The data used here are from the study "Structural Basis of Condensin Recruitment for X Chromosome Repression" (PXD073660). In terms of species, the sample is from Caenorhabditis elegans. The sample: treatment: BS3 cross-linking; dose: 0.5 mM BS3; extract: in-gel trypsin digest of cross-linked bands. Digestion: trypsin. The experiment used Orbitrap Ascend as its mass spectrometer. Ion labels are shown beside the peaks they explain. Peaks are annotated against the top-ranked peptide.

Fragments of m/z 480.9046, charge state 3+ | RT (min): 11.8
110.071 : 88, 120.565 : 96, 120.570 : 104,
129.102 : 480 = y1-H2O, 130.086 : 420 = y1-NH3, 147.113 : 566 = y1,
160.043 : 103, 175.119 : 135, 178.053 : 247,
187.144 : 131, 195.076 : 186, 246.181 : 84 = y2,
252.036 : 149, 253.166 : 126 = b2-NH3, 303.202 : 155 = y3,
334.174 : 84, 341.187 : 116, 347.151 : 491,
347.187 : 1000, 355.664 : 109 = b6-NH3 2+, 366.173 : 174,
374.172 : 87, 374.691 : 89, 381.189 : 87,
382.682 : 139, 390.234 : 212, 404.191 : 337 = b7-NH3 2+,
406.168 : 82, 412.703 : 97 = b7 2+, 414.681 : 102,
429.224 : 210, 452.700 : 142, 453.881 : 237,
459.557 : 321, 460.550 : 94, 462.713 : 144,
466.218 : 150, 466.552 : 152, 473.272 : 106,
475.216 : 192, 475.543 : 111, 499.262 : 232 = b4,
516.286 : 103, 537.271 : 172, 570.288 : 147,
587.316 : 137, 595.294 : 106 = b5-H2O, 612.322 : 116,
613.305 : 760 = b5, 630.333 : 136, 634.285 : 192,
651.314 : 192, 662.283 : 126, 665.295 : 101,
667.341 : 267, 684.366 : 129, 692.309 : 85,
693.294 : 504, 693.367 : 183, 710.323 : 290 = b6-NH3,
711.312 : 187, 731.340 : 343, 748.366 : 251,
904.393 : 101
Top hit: IRNDNNPNMS(-h2o)GVK, 30% / anything else, 70%